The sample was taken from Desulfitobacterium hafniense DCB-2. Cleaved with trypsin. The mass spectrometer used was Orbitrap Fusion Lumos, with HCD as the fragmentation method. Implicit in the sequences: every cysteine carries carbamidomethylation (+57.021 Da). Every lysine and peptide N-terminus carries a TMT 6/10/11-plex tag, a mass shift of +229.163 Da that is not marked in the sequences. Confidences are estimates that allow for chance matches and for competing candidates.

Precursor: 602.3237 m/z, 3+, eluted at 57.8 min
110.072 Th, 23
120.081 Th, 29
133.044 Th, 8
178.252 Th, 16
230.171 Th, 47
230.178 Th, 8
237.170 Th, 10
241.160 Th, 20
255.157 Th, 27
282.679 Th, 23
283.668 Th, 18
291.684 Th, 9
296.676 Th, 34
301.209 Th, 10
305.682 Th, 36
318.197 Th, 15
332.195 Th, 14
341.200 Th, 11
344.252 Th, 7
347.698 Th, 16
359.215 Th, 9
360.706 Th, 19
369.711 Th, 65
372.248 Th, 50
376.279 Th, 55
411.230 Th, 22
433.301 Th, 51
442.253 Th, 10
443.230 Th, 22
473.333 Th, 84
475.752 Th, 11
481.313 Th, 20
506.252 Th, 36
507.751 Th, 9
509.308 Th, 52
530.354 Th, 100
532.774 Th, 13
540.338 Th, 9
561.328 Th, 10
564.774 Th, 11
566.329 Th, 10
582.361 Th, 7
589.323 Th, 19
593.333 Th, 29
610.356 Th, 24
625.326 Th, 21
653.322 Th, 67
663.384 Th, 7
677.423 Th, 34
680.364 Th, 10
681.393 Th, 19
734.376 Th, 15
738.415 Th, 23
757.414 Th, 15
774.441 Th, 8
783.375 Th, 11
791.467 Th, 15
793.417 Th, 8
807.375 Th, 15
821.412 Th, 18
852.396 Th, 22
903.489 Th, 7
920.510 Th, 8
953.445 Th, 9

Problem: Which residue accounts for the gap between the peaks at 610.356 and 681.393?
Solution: With a residue mass of 71.037, alanine (A) matches the gap of 71.037.

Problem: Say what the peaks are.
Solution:
376.279	y1 +K
473.333	y2 +P
237.170	y2 2+
530.354	y3 +G
677.423	y4 +F
791.467	y5 +N
920.510	y6 +E
301.209	b1 +A
372.248	b2 +A
509.308	b3 +H
255.157	b3 2+
610.356	b4 +T
305.682	b4 2+
681.393	b5 +A
341.200	b5 2+
738.415	b6 +G
369.711	b6 2+
443.230	b7 2+ +M[Oxidation]
507.751	b8 2+ +E
564.774	b9 2+ +N
774.441	y5-NH3
903.489	y6-NH3
296.676	b4-H2O 2+
663.384	b5-H2O
332.195	b5-H2O 2+
360.706	b6-H2O 2+
344.252	a2
481.313	a3
582.361	a4
110.072	imm H
120.081	imm F
230.171	tag ion

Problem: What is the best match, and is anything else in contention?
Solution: AAHTAGM[Oxidation]ENFGPK
Confidence: 0.99
Could also be: none

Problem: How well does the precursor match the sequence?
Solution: With a calculated m/z of 602.3187, the error comes to +8.3 ppm.

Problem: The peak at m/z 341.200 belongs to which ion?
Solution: You are looking at b5 2+ at m/z 341.200, which corresponds to the first 5 residues (AAHTA), charge 2+.

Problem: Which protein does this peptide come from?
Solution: Peptidase C45 acyl-coenzyme A:6-aminopenicillanic acid acyl-transferase (Dhaf_3984, B8FSY1), residues 34 to 46.